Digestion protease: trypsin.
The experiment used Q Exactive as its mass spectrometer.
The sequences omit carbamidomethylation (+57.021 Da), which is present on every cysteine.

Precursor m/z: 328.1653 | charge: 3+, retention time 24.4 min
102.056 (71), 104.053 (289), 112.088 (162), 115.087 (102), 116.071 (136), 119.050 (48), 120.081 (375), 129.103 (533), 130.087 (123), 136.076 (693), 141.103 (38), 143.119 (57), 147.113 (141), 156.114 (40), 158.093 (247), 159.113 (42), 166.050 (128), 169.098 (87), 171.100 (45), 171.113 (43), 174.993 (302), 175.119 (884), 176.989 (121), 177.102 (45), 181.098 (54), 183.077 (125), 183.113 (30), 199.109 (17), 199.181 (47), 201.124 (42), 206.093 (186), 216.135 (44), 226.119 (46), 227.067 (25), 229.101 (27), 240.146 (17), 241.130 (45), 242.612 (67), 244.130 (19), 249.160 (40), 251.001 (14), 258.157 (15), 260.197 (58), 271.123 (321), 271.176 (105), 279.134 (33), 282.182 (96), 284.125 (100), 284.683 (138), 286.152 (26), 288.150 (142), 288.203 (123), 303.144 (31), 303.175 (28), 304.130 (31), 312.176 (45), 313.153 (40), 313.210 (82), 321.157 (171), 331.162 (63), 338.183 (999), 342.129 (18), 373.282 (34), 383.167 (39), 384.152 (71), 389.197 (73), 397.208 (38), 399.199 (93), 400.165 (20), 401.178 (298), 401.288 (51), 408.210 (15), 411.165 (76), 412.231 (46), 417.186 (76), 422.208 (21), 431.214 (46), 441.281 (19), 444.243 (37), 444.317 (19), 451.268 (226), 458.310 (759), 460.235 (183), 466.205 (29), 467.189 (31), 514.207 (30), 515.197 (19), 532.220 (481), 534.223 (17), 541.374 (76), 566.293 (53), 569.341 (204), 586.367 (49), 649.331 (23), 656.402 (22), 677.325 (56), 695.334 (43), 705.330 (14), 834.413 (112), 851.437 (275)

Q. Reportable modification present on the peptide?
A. No modifications to list.

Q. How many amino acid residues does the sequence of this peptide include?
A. Residues: 7.

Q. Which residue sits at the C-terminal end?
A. R = arginine.

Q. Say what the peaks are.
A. y1 +R 175.119 | y2 +Y 338.183 | y3 +L 451.268 | y4 +D 566.293 | y5 +E 695.334 | y6 +R 851.437 | b2 +MR 288.150 | b4 +ED 532.220 | y1-NH3 158.093 | y2-NH3 321.157 | y5-H2O 677.325 | y6-NH3 834.413 | b2-NH3 271.123 | b3-NH3 400.165 | b4-H2O 514.207 | b4-NH3 515.197 | a3 389.197 | int(RE-CO) 258.157 | int(RE) 286.152 | int(RED-H2O) 383.167 | int(RED) 401.178 | immonium E 102.056 | immonium M 104.053 | immonium R-NH3 112.088 | immonium Y 136.076

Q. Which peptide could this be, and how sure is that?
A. MREDLYR (near certain)
Likely also present: ISKDPALIK [z=3] - y1 147.113 | b2 201.124 | y2 260.197 | y3 373.282 | b4 444.243 | y4 444.317 | y5 541.374 | y6 656.402